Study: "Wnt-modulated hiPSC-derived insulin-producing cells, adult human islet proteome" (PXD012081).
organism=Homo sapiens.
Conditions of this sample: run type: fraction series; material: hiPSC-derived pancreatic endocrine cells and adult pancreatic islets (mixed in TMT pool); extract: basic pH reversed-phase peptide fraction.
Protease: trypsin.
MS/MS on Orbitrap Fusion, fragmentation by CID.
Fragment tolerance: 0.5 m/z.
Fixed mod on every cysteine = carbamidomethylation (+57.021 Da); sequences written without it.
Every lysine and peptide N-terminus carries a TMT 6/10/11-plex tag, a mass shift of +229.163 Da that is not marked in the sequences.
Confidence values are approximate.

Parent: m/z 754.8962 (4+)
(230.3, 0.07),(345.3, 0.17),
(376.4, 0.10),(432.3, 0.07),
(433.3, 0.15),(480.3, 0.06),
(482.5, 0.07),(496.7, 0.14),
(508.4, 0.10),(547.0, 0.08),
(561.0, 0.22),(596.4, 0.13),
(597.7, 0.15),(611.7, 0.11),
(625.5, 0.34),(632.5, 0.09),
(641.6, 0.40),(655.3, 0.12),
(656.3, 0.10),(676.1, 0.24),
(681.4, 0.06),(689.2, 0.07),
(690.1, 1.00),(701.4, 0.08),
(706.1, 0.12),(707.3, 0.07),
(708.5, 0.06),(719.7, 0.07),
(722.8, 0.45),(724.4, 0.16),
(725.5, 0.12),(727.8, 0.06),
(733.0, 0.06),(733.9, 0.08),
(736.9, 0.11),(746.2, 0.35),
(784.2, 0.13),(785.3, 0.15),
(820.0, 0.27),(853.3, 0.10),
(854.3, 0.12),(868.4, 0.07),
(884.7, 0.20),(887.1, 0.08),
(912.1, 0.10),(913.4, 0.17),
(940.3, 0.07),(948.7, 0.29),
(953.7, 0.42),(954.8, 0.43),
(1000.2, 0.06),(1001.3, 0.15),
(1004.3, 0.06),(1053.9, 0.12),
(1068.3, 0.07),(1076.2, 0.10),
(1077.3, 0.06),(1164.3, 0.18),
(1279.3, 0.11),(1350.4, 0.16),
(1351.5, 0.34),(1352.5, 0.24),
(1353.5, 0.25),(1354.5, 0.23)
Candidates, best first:
#1 KIYQEEEMPESGAGSEFNRK (secure, 99%)
Error: -0.8 ppm | Share of listed intensity explained: 33% | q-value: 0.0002 | From protein: General transcription factor IIF subunit 1 (GTF2F1, P35269) | Residues: 55-74 | Stretches of unproven order: K1-Y3, M8-P9, G12-R19
Matched peaks:
y1	376.4
b3^2	432.3
b4^2	496.7
y13^3	547.0
b5^2	561.0
b6^2	625.5
y10-18^2	632.5
y10^2	641.6
y16^3	676.1
b7^2	690.1
y11^2	706.1
y13^2	820.0
b10^2	868.4
y14^2	884.7
b11^2	912.1